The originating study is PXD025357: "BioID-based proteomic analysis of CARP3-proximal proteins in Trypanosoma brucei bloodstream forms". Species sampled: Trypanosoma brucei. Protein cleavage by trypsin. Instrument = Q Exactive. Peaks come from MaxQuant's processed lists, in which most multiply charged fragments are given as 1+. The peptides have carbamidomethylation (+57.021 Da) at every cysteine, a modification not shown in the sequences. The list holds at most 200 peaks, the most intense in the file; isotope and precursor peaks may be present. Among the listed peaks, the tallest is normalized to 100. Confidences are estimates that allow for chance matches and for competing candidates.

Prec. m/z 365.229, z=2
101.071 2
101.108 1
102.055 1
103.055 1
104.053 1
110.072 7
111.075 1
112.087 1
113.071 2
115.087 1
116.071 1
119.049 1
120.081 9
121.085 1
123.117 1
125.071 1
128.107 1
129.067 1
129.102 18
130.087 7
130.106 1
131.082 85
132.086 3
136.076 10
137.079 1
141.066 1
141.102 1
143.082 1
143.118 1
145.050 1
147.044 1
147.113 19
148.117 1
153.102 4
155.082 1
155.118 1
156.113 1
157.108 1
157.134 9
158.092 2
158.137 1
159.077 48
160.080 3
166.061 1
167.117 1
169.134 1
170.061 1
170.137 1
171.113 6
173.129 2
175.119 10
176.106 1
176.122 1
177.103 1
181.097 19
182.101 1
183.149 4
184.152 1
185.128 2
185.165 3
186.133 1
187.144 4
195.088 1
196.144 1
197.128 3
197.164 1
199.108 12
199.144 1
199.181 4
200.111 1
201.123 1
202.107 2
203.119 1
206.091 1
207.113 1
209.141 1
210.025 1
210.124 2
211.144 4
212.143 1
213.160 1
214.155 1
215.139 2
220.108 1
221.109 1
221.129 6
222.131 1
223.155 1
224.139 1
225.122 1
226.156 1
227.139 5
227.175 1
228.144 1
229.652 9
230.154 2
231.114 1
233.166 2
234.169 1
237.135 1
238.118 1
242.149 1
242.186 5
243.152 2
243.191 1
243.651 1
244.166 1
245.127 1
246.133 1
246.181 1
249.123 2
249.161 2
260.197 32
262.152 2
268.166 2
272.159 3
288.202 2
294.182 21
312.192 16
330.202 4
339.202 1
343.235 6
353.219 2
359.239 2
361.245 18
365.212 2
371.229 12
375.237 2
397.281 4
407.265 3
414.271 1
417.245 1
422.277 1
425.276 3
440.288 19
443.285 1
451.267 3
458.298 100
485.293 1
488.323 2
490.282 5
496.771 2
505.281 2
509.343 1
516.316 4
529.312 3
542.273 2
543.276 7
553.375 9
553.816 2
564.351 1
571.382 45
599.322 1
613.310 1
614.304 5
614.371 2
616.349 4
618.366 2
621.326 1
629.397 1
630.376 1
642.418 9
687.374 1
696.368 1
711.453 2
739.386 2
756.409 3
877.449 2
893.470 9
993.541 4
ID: SALPTLK
Posterior probability: 99%
Other contenders: n/a
Bond coverage: 6 of 6
Order not fixed by the main ion series: none
Explained peaks:
m/z 101.108: imm(K)
m/z 129.102: y1-18
m/z 130.087: y1-17
m/z 130.106: y1-18 isotope
m/z 131.082: a2
m/z 132.086: a2 isotope
m/z 141.066: b2-18
m/z 147.113: y1
m/z 148.117: y1 isotope
m/z 157.134: internal-AL-28
m/z 158.137: internal-AL-28 isotope
m/z 159.077: b2
m/z 160.080: b2 isotope
m/z 171.113: internal-PT-28
m/z 181.097: internal-PT-18
m/z 182.101: internal-PT-18 isotope
m/z 183.149: internal-LP-28
m/z 184.152: internal-LP-28 isotope
m/z 185.128: internal-AL
m/z 186.133: internal-AL isotope
m/z 187.144: internal-TL-28
m/z 197.128: internal-TL-18
m/z 199.108: internal-PT
m/z 200.111: internal-PT isotope
m/z 211.144: internal-LP
m/z 215.139: internal-TL
m/z 229.652: y4^2
m/z 230.154: y4^2 isotope
m/z 242.186: y2-18
m/z 243.191: y2-18 isotope
m/z 244.166: a3
m/z 260.197: y2
m/z 272.159: b3
m/z 294.182: internal-LPT-18
m/z 312.192: internal-LPT
m/z 343.235: y3-18
m/z 361.245: y3
m/z 425.276: internal-LPTL
m/z 440.288: y4-18
m/z 458.298: y4
m/z 553.375: y5-18
m/z 571.382: y5
m/z 642.418: y6